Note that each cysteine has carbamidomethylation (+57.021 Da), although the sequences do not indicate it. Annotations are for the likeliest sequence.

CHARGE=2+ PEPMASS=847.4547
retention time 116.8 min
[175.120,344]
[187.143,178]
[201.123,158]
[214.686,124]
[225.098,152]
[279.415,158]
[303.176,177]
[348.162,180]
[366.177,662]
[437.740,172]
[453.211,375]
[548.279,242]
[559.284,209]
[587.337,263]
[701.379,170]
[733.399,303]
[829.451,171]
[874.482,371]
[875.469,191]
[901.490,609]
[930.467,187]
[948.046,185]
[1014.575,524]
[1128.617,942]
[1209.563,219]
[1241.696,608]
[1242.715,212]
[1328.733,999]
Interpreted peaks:
m/z 175.120: y1+ +R
m/z 587.337: y5+
m/z 701.379: y6+ +N
m/z 901.490: y8+ +SI
m/z 1014.575: y9+ +L
m/z 1128.617: y10+ +N
m/z 1241.696: y11+ +L
m/z 1328.733: y12+ +S
m/z 733.399: y13++ +H
m/z 366.177: b3+ +DLH
m/z 453.211: b4+ +S
m/z 348.162: b3-H2O+
m/z 548.279: b5-H2O+
m/z 201.123: a2+
m/z 225.098: int(HS)
Possible sequences:
- DLHSLNLSINPLAMR [0.99]
Mods: none
Backbone bonds with an ion: 9 of 14
Taxon: Homo sapiens
Neutral mass: 1692.895 Da
Residues whose order the peaks leave open: D1-L2, S8-I9, P11-M14

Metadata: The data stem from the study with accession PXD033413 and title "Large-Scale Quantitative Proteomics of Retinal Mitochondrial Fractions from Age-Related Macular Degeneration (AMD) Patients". Taxon: Homo sapiens. Sample conditions: material: retinal pigment epithelium, organelle-enriched fraction; clinical group: early AMD (Minnesota Grading System stage 2). Protease used: trypsin. The data come from Orbitrap Fusion Lumos.